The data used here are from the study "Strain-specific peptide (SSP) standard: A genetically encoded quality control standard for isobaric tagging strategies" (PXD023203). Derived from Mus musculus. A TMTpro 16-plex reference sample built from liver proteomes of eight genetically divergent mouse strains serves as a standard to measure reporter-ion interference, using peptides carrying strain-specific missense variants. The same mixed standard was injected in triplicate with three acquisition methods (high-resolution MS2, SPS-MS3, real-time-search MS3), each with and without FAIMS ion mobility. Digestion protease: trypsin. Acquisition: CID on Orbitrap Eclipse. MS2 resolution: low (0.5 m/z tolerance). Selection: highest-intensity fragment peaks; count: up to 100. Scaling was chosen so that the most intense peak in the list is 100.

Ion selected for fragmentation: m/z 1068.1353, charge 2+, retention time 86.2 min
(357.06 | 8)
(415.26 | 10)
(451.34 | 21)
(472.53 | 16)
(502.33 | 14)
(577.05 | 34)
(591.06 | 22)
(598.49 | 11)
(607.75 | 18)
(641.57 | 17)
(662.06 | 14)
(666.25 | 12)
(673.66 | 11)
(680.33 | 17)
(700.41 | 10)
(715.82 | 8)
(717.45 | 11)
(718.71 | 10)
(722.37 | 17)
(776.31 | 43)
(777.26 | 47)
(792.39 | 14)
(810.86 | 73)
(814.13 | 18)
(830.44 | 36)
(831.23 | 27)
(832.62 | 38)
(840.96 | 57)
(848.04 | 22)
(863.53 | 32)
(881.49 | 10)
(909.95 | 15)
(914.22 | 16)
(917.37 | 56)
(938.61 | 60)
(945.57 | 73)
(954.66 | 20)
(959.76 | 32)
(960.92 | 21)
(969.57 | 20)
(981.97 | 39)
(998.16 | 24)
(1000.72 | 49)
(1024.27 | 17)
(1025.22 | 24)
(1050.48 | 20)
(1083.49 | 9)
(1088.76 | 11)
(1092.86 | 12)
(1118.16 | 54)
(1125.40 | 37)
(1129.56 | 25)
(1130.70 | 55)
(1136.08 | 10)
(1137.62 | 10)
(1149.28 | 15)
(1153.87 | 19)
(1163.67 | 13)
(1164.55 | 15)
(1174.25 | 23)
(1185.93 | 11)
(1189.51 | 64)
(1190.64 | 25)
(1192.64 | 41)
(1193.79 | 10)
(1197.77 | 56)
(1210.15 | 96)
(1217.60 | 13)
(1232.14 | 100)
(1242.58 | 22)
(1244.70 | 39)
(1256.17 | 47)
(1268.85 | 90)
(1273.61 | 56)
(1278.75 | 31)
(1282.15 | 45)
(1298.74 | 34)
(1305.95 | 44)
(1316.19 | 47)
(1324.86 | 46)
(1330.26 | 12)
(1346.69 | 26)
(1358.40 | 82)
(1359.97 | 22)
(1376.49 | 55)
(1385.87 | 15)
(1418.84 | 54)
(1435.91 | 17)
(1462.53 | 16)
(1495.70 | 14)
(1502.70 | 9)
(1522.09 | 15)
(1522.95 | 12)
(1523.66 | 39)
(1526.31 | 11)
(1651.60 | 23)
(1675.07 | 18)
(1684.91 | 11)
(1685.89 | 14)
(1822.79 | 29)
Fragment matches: 451.34 y1 | 717.45 b4 | 776.31 y4 | 830.44 b5 | 1000.72 b7 | 1192.64 y8 | 1193.79 y8 isotope | 1244.70 b9 | 1305.95 y9 | 1359.97 b10 | 1418.84 y10 | 1684.91 b13 | 1685.89 b13 isotope
Peptide call: [+304.2071]-DLAILLGMLDPVEK[+304.2071] - 0.90
Molecular formula: C85[13C]14H169N17[15N]4O27S | Theoretical neutral mass: 2134.2569 Da | Precursor error: -0.4 ppm | Explained intensity: 14% | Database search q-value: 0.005 | Precursor neutral mass: 2134.256 Da